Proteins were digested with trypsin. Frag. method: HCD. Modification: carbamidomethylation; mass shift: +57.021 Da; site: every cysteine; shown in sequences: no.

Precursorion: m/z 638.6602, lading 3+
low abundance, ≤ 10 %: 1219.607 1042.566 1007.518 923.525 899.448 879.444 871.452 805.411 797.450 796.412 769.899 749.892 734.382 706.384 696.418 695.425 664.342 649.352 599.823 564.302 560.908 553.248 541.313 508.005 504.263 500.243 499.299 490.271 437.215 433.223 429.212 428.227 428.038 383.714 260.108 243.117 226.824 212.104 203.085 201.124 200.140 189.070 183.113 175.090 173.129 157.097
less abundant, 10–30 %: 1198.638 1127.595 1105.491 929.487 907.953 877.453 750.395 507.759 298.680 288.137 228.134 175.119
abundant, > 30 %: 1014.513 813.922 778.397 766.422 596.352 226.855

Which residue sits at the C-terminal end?
Arginine, R.

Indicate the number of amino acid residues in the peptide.
18 amino acid residues.

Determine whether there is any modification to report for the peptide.
Nope.

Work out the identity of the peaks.
b2: 157.097
MA-CO internal: 175.090
y1: 175.119
GM internal: 189.070
NL-CO internal: 200.140
MA internal: 203.085
NL internal: 228.134
GMA internal: 260.108
b3: 288.137
y3: 437.215
y8++: 507.759
y9++: 564.302
y10++: 599.823
y11++: 649.352
y5: 664.342
y12++: 706.384
y13++: 749.892
y13++ isotope: 750.395
y15-NH3++: 805.411
y15++: 813.922
y7: 877.453
y16++: 879.444
y17-NH3++: 899.448
y17++: 907.953
y8: 1014.513
y9: 1127.595
y10: 1198.638

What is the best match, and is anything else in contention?
VGMAGSNVALHVNNLFDR, probability 99%

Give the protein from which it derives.
Ferrichrome outer membrane transporter/phage receptor (fhuA, P06971), residues 702 to 719.

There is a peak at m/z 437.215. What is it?
m/z 437.215 is identified as y3, representing the last 3 residues (FDR), charge 1+.